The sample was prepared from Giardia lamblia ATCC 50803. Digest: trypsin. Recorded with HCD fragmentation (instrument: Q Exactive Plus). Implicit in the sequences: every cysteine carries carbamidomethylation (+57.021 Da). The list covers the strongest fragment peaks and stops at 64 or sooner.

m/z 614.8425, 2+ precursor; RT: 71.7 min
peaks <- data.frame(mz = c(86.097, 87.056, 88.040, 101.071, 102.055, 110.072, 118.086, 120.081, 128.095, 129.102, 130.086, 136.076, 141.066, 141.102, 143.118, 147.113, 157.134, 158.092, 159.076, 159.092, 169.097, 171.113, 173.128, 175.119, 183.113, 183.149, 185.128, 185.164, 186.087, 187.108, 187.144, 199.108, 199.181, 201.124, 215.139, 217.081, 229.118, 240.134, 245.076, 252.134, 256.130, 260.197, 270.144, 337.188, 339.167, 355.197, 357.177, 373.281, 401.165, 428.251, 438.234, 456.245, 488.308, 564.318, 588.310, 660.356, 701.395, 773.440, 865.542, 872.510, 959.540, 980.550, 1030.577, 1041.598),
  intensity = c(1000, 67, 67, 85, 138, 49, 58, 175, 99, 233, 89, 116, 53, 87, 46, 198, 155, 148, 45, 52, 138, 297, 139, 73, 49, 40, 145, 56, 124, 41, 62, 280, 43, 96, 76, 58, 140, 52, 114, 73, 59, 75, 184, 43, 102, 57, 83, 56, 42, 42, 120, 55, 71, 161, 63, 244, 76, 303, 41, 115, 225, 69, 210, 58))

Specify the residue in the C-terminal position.
Lysine, written K.

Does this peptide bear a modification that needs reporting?
Negative.

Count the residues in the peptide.
12 amino acid residues.

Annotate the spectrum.
immonium L/I = 86.097 | immonium D = 88.040 | y1-H2O = 129.102 | y1-NH3 = 130.086 | internal-AS-H2O = 141.066 | internal-PA-CO = 141.102 | y1 = 147.113 | internal-AS = 159.076 | internal-PA = 169.097 | a2 = 171.113 | internal-SV = 187.108 | b2 = 199.108 | internal-DL-CO = 201.124 | internal-DL = 229.118 | b3-H2O = 252.134 | internal-PAS = 256.130 | y2 = 260.197 | b3 = 270.144 | b4-H2O = 339.167 | internal-PASV = 355.197 | b4 = 357.177 | y3 = 373.281 | internal-IGDD = 401.165 | a5 = 428.251 | b5-H2O = 438.234 | b5 = 456.245 | y4 = 488.308 | y11^2+ = 564.318 | y6 = 660.356 | y7 = 773.440 | y8 = 872.510 | y9 = 959.540 | y10 = 1030.577

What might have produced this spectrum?
#1 TPASVIGDDLLK 99%